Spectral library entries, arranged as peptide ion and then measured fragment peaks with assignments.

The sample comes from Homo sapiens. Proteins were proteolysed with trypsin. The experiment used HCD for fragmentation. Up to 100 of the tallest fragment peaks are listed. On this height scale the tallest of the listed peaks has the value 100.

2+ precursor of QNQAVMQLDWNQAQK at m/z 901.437
101.072 35 a1
110.072 32
120.081 31
129.103 47 y1-18
130.087 17 y1-17
136.076 36
138.056 8
147.113 35 y1
155.082 8
171.114 20 int. AV
175.119 30
185.092 6
189.070 8
198.088 7
200.103 15 int. QA
212.104 7
215.140 6
221.943 42
225.099 7 b2-18
226.083 26 b2-17
226.120 7
228.134 5
243.109 41 b2
244.167 9
254.151 5
257.161 17 y2-18
258.146 24 y2-17
260.137 6
275.172 8 y2
299.172 8 int. QAV
314.147 14 int. NQA
337.116 9
341.219 38
346.209 20 y3
353.157 16 b3-18
354.142 100 b3-17
371.169 24 b3
408.153 8
413.215 14 int. NQAV
424.195 18 b4-18
425.179 87 b4-17
442.206 27 b4
447.232 18
474.268 18 y4
479.263 7
496.252 7
523.265 15 b5-18
524.246 39 b5-17
539.768 8
541.273 18 b5
545.306 15
562.259 6
587.341 9
588.312 24 y5
649.291 17
655.286 6 b6-17
682.866 7
692.371 21
748.358 8
757.461 5
769.393 6
774.390 41 y6
802.448 7
807.837 6
808.505 7
823.890 6
825.730 7
841.364 8
852.413 6
862.482 7
884.429 8
885.423 8
889.419 39 y7
892.432 36 prec-18^2
895.440 8 b8-18
895.762 6
896.438 15 b8-17
942.527 21
943.528 23
975.463 6
975.565 78
984.495 5 y8-18
1002.503 45 y8
1028.495 5 b9
1044.522 5
1077.426 15
1089.531 6
1091.626 6
1111.520 6
1112.534 6
1113.532 19 y9-17
1130.562 44 y9
1212.597 6
1261.604 99 y10
1289.672 7
1360.669 40 y11
1364.724 6
1402.688 17
1431.705 17 y12
1559.796 6
Confidence in the match: confident, 99%

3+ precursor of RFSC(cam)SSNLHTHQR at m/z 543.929
101.072 5 imm. Q
110.072 100 imm. H
112.087 2 imm. R-17
115.087 2
129.102 2
130.087 1
138.066 1
143.118 2
147.113 2
157.109 3 y1-18
166.061 4
168.089 3
175.119 11 y1
187.144 3
195.088 2
207.124 5
211.509 1
211.518 2
211.524 2
211.529 1
221.104 1 int. HT-18
226.118 3
235.119 9
239.114 3 int. HT
244.166 3
247.130 4
251.150 2 int. LH
258.099 2
271.146 1 y4^2
274.135 2
274.187 1
275.125 8
283.140 4
286.151 1 y2-17
303.177 8 y2
330.670 11 y5-18^2
339.675 14 y5^2
345.145 2
383.892 2
387.212 3 y6-18^2
391.209 2 b3
394.173 3
396.218 4 y6^2
411.172 2 b7-18^2
411.247 2
420.177 2 b7^2
440.237 19 y3
453.238 2 y7^2
476.719 4 b8^2
498.279 3
518.575 2
522.738 3
522.943 2
523.249 1 a4
523.581 2
523.917 3
526.575 1
526.911 2
529.253 3
531.252 5
531.920 4
532.249 12
537.924 67 prec-18^3
538.257 76 prec-17^3
541.285 51 y4
549.245 2
551.240 3 b4
551.269 2
573.269 2
573.758 3
581.774 1
586.768 3 b10-18^2
595.773 7 b10^2
626.374 1
638.272 5 b5
641.298 2
650.305 2
655.297 2 b11-18^2
660.333 4 y5-18
663.802 1 y11^2
664.302 4 b11^2
678.344 31 y5
688.328 1
697.312 2 a6
707.295 3 b6-18
725.304 5 b6
728.333 6 b12^2
737.337 6 y12^2
742.332 2
754.343 1
791.428 4 y6
811.351 2 a7
822.320 2 b7-17
839.348 31 b7
871.458 2
905.470 2 y7
924.437 11 a8
935.406 2 b8-17
952.432 24 b8
1089.489 2 b9
Confidence in the match: confident, 99%

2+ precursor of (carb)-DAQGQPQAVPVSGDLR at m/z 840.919
129.102 11
136.076 3
143.118 3
159.040 10 b1
159.076 3
175.119 22 y1
183.077 3
186.087 5 int. QG
187.071 14
200.103 26 int. AQ
202.082 4 a2
210.025 4
224.799 2
226.119 14 int. QP
229.093 15
230.077 23 b2
234.009 4
234.033 3
235.118 3
247.104 5
274.151 4
278.417 3
279.141 3
285.120 3
288.203 53 y2
296.135 4
297.119 12
297.156 34 int. PQA
314.146 11 int. QGQ
315.129 3
340.126 14 b3-18
358.136 14 b3
368.157 5
368.231 6
372.152 5
373.585 3
381.245 3
385.181 5 int. AQGQ
392.919 3
396.225 19 int. PQAV
415.160 6 b4
460.252 4 y4
547.284 4 y5
573.815 3
587.314 6
590.264 3
624.848 4
683.419 10
733.333 5
743.404 100 y7
745.401 12
776.833 4
798.440 4
843.477 5
913.510 14 y9
1085.081 4
1120.621 3 y11-18
1122.622 4
1138.621 97 y11
1323.713 6 y13
Confidence in the match: confident, 99%

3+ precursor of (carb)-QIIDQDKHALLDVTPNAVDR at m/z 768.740
172.072 100 b1
173.127 7 int. VT-28
174.086 5
175.119 50 y1
183.112 4 int. VT-18
184.071 6
187.144 5
199.180 7
201.123 9 int. VT
202.082 23
219.112 4
226.118 4
228.134 5
229.095 4
229.118 6 int. ID
240.132 17
244.129 9 int. DK
257.129 4
260.197 4
268.128 9 b2-17
272.171 10
285.157 33 b2
302.148 4
303.145 17
320.163 5
321.157 17
331.139 20
331.170 7
349.150 29
353.219 8
370.168 7
382.205 5
386.701 4 y7^2
402.124 4
419.211 6
420.186 10
467.228 17
468.223 6
484.246 5
485.216 6
497.247 5
503.225 21
507.245 7
511.256 14 b8^2
521.234 5
568.308 5
580.812 4
581.298 6
589.320 5
597.330 5
606.257 8
616.318 6
628.333 6
654.318 5 y6-17
671.346 74 y6
681.350 7
717.377 8 b12^2
719.351 5
729.355 7
750.375 5
751.374 30
772.397 33 y7
797.379 25
798.372 7
808.400 18
871.463 23 y8
909.446 5
910.464 21
921.478 18
954.494 5
986.486 43 y9
1010.532 8 y18^2
1011.514 36
1082.540 27 y10-17
1099.564 27 y10
1139.536 6
1198.557 7
1212.668 15 y11
1283.691 24 y12
1420.751 7 y13
2213.824 5
Confidence in the match: confident, 99%

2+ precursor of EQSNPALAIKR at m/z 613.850
129.067 14
129.104 1
141.104 2 int. PA-28
147.077 6
157.063 1
169.098 4 int. PA
173.131 2
174.088 2 int. SN-28
175.120 13 y1
195.078 3
201.125 2
202.083 6 int. SN
212.104 6 int. NP
222.089 2
223.073 4
230.116 2 a2
240.099 43 b2-18
241.084 6 b2-17
258.110 17 b2
282.183 2 int. PAL
299.138 2 int. SNP
303.216 8 y2
309.120 3
310.103 4
327.132 12 b3-18
345.142 4 b3
353.220 3 int. PALA
361.117 2
378.143 10
379.133 2
384.760 16 y7^2
395.169 3
396.153 8
406.140 2
413.178 3
416.300 8 y3
423.163 6
424.148 4
433.270 1 y8-17^2
441.175 10 b4-18
441.783 4 y8^2
459.188 2 b4
466.307 1 int. PALAI
476.787 1 y9-17^2
485.299 8 y9^2
487.338 22 y4
504.274 1
538.229 5 b5-18
539.791 2
540.330 2
540.819 5 y10-17^2
549.329 4 y10^2
554.811 2
582.337 1
587.326 1
587.822 2
592.239 2
594.405 1 int. PALAIK
595.840 3
596.333 11
600.422 17 y5
604.845 50 prec-18^2
609.265 6 b6-18
610.261 2
671.460 13 y6
722.347 2 b7-18
751.489 3 y7-17
768.513 100 y7
793.392 2 b8-18
840.433 1
865.536 3 y8-17
882.557 16 y8
911.463 2
912.470 2
952.565 7 y9-17
969.589 47 y9
1024.550 1
1108.621 2
Confidence in the match: confident, 99%